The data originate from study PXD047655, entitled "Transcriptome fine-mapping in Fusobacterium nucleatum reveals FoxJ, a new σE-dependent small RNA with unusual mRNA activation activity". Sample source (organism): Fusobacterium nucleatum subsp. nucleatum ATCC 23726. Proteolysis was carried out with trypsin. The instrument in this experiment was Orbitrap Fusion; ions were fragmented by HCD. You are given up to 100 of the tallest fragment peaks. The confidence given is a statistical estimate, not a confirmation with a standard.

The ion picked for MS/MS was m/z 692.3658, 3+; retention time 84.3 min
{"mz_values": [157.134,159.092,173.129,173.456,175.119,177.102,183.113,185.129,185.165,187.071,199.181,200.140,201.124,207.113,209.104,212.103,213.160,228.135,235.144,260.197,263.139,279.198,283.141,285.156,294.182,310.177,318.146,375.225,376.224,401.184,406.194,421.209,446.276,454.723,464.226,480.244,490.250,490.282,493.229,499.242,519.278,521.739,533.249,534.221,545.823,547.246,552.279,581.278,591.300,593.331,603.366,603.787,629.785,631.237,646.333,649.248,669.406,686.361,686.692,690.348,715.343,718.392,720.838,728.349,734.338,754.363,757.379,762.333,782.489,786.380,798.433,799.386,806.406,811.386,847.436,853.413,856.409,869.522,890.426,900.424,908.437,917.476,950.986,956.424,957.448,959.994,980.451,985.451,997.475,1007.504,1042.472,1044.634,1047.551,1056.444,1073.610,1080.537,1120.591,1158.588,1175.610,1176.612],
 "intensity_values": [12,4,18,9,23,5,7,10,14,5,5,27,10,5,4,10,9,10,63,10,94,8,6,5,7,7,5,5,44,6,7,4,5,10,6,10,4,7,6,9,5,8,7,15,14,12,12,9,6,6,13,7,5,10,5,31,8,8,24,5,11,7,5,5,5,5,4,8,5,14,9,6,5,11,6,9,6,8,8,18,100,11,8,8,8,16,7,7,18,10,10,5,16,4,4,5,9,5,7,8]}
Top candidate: RGHETFAGEGFSLELIRR, probability 50%; or RGHETFAGEGFSIELIRR, probability 50%
Observed mass: 2074.076 Da
Fragment annotation for the first candidate: y1 (175.119) | y4 2+ (279.198) | y9 2+ (545.823) | y14 2+ (798.433) | y17 2+ (959.994) | b5 (581.278) | b6 (728.349) | b7 (799.386) | b8 (856.409) | b9 (985.451) | b9 2+ (493.229) | b10 (1042.472) | b10 2+ (521.739) | b17 2+ (950.986) | y5-NH3 (669.406) | y6-NH3 (782.489) | y7-NH3 (869.522) | y9-NH3 (1073.610) | b12-H2O 2+ (629.785) | p-H2O 3+ (686.361) | p-NH3 3+ (686.692)
Likely interfering peptide: YVLVPGYTDDIK/2 at m/z 691.86, with y2 (260.197) | b2 (263.139) | y3 (375.225) | b3 (376.224) | y4 (490.250) | y5 (591.300) | y6 (754.363) | y7 (811.386) | y8 (908.437) | y9 (1007.504) | y10 (1120.591)